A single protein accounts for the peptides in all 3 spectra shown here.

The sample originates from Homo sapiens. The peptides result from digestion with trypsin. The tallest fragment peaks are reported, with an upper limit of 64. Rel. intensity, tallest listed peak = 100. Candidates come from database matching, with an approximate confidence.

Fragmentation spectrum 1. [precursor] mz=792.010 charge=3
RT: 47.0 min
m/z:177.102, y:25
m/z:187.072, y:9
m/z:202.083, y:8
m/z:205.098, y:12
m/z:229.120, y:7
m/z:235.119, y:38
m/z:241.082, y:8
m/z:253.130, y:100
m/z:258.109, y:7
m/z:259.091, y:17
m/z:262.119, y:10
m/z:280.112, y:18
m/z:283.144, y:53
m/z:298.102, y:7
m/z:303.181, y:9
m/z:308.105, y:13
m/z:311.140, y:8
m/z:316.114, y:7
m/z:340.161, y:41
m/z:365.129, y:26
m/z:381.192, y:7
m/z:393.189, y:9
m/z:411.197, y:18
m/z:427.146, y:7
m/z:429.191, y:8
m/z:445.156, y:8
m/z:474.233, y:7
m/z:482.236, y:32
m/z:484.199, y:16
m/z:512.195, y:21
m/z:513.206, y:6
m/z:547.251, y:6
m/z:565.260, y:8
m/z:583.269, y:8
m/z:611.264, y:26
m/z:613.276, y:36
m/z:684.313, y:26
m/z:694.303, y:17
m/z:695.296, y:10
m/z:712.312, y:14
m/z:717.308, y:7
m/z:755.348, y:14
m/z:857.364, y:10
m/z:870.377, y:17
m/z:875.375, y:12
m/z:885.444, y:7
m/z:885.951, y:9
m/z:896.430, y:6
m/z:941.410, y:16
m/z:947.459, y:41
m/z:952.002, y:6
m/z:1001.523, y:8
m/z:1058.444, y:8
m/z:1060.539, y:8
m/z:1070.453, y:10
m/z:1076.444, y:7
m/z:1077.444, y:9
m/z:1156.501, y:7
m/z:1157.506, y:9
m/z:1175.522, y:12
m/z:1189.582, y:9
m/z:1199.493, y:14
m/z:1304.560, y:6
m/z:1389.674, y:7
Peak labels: 177.102 -> internal-FG-28; 187.072 -> internal-AD; 202.083 -> internal-SN; 205.098 -> internal-FG; 229.120 -> internal-VE; 235.119 -> y2-18; 241.082 -> internal-EE-18; 253.130 -> y2; 258.109 -> internal-ADA; 259.091 -> internal-EE; 280.112 -> a2; 298.102 -> internal-EAD-18; 308.105 -> b2; 316.114 -> internal-EAD; 340.161 -> y3; 365.129 -> b3; 393.189 -> y4-18; 411.197 -> y4; 445.156 -> internal-EEAD; 482.236 -> y5; 484.199 -> a4; 512.195 -> b4; 583.269 -> a5; 611.264 -> b5; 613.276 -> y6; 684.313 -> y7; 694.303 -> b6-18; 712.312 -> b6; 755.348 -> y8; 857.364 -> b7-18; 870.377 -> y9; 875.375 -> b7; 941.410 -> y10; 1058.444 -> b9-18; 1070.453 -> y11; 1076.444 -> b9; 1077.444 -> b9 isotope; 1157.506 -> b10-18; 1175.522 -> b10; 1199.493 -> y12; 1304.560 -> b11
Proposed sequence: C(cam)FGFVTYSNVEEADAAMAASPH
Confidence: confident

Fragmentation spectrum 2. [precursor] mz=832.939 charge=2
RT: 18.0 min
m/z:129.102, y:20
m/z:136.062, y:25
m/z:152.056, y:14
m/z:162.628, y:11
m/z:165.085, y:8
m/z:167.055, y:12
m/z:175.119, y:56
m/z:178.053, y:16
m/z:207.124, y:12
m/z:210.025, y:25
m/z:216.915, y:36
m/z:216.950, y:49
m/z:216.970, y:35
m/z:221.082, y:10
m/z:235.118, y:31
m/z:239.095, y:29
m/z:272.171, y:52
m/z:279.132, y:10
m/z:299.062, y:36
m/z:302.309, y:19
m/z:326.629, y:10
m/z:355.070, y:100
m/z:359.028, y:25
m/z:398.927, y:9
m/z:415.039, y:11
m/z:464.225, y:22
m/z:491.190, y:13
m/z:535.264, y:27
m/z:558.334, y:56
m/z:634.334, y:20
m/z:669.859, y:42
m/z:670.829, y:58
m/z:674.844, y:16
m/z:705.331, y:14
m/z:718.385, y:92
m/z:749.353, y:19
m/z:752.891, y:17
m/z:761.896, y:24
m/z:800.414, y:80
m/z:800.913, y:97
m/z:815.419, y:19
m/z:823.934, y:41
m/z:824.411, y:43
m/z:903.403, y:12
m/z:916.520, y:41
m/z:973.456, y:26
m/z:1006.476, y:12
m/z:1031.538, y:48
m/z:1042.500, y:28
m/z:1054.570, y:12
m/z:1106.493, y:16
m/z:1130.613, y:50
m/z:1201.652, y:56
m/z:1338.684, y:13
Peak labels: 175.119 -> y1; 464.225 -> b5; 535.264 -> b6; 634.334 -> b7; 669.859 -> y12^2; 718.385 -> y13^2; 749.353 -> b8; 752.891 -> y14-18^2; 761.896 -> y14^2; 823.934 -> prec-18^2; 903.403 -> b10-17; 916.520 -> y8; 1031.538 -> y9; 1130.613 -> y10; 1201.652 -> y11
Proposed sequence: AASPHAVDGNTVELKR
Confidence: confident

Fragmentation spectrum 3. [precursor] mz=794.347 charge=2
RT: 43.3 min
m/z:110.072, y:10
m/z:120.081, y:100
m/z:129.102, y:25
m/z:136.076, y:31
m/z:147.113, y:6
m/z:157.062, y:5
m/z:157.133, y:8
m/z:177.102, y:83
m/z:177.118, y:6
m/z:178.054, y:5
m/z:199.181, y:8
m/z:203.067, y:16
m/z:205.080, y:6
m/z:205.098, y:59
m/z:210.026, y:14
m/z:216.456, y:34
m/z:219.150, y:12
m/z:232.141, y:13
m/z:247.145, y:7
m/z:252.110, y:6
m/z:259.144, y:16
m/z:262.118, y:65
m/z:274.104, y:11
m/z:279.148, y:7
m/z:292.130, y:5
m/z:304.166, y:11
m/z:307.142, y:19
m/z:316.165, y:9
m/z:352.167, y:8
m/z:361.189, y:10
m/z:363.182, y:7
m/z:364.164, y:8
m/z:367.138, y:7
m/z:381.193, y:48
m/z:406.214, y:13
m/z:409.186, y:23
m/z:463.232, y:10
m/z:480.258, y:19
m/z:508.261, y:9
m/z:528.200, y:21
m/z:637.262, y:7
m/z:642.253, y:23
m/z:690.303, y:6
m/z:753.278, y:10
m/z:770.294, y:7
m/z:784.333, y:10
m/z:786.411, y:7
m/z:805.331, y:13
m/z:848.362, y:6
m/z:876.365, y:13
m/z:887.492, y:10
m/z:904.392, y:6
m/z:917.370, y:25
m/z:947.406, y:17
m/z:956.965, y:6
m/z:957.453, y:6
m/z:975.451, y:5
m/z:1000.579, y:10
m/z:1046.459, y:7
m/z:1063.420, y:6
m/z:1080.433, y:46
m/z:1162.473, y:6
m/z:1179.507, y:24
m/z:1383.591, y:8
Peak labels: 110.072 -> imm(H); 120.081 -> imm(F); 136.076 -> imm(Y); 177.102 -> a2; 205.080 -> y2; 205.098 -> b2; 219.150 -> internal-FV-28; 247.145 -> internal-FV; 252.110 -> internal-NH; 262.118 -> b3; 304.166 -> internal-GFV; 352.167 -> internal-FGF; 381.193 -> a4; 409.186 -> b4; 480.258 -> a5; 508.261 -> b5; 528.200 -> y5; 642.253 -> y6; 753.278 -> y7-17; 770.294 -> y7; 917.370 -> y8; 1063.420 -> y9-17; 1080.433 -> y9; 1162.473 -> y10-17; 1179.507 -> y10; 1383.591 -> b12
Proposed sequence: GFGFVYFQNHDAAD
Confidence: confident

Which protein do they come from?
Heterogeneous nuclear ribonucleoprotein A0 (HNRNPA0, Q13151).

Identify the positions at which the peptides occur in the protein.
CFGFVTYSNVEEADAAMAASPH (49-70), AASPHAVDGNTVELKR (66-81), GFGFVYFQNHDAAD (140-153).

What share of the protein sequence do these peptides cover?
47 of the 305 residues, or 15%.